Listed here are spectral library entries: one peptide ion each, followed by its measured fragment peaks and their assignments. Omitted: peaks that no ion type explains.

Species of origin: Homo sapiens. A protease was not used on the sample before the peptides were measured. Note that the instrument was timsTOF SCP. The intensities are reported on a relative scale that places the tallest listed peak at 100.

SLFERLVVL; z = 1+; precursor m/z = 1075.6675
[201.13,8] b2 | [277.12,7] internal FE | [348.20,44] b3 |
[390.21,7] internal LFE | [477.23,31] b4 | [599.42,42] y5 |
[605.34,9] a5 | [616.31,100] b5-NH3 | [633.34,99] b5 |
[718.43,22] a6 | [729.40,83] b6-NH3 | [746.42,35] b6 |
[817.50,44] a7 | [828.46,44] b7-NH3 | [845.49,26] b7 |
[916.57,32] a8 | [927.55,22] b8-NH3 | [944.56,88] b8 |
[1057.67,9] prec-H2O
Estimated probability: 99%

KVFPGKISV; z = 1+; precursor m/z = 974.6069
[283.18,8] internal PGK | [375.24,5] b3 | [396.26,11] internal PGKI |
[397.26,3] internal PGKI iso1 | [430.25,14] internal FPGK | [431.24,6] internal FPGK iso1 |
[472.30,8] b4 | [483.30,4] internal PGKIS | [600.37,100] y6 |
[629.42,4] a6 | [657.41,32] b6 | [742.50,9] a7 |
[747.44,42] y7 | [752.49,20] b7-H2O | [770.49,43] b7 |
[857.53,8] b8 | [956.59,12] prec-H2O
Estimated probability: 99%

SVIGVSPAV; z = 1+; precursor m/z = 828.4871
[286.18,42] y3 | [300.19,9] b3 | [339.21,17] b4-H2O |
[355.21,7] y4-H2O | [357.22,47] b4 | [373.21,70] y4 |
[428.29,10] a5 | [438.27,6] b5-H2O | [456.28,30] b5 |
[472.28,4] y5 | [515.33,13] a6 | [525.30,46] b6-H2O |
[529.29,20] y6 | [543.31,100] b6 | [640.36,8] b7 |
[642.38,48] y7 | [711.41,25] b8 | [723.44,4] y8-H2O |
[810.46,6] prec-H2O | [811.48,15] prec-NH3
Estimated probability: 99%

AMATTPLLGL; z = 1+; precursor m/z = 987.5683
[211.14,4] internal PL | [324.23,17] internal PLL | [375.17,3] b4 |
[381.25,11] internal PLLG | [413.24,6] internal TTPL | [425.27,6] internal TPLL |
[458.21,22] b5-H2O | [476.21,4] b5 | [512.35,100] y5 |
[555.25,10] b6-H2O | [573.27,12] b6 | [658.36,8] a7 |
[668.34,30] b7-H2O | [686.35,27] b7 | [771.45,8] a8 |
[781.43,6] b8-H2O | [799.44,18] b8 | [969.54,3] prec-H2O |
[970.54,9] prec-NH3
Estimated probability: 99%